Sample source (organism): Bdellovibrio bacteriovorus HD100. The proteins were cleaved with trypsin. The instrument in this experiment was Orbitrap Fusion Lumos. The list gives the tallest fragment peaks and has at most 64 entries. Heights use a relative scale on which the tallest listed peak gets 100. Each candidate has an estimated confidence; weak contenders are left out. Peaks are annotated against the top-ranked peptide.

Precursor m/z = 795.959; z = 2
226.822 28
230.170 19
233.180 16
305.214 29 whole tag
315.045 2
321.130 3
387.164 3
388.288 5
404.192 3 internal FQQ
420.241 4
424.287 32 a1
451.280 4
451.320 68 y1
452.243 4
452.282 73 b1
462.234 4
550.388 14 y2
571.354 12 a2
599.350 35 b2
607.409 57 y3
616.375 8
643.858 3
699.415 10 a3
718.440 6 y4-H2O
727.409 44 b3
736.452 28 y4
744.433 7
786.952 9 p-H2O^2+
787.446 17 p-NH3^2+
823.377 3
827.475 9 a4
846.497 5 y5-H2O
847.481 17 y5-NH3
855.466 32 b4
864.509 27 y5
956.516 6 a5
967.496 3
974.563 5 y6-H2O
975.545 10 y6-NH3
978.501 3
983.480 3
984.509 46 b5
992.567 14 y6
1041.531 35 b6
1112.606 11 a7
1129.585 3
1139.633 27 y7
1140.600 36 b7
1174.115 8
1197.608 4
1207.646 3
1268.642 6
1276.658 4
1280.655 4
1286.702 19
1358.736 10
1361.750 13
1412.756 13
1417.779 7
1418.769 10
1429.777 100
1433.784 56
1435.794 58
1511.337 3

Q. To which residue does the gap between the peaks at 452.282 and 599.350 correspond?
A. The gap is 147.068, which matches phenylalanine (F), residue mass 147.068.

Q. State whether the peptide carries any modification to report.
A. Yes. Reportable: a TMTpro tag on the N-terminus and a TMTpro tag on K8.

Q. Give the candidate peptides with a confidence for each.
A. [TMTpro]-FFQQEGVK[TMTpro]
Reliability: very high
Alternative assignments: none

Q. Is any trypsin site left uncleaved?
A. Missed cleavages: none.

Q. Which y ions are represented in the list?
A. y1, y2, y3, y4, y5, y6 and y7.

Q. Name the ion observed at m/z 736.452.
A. Assignment for m/z 736.452: y4, i.e. the last 4 residues (EGVK), charge 1+.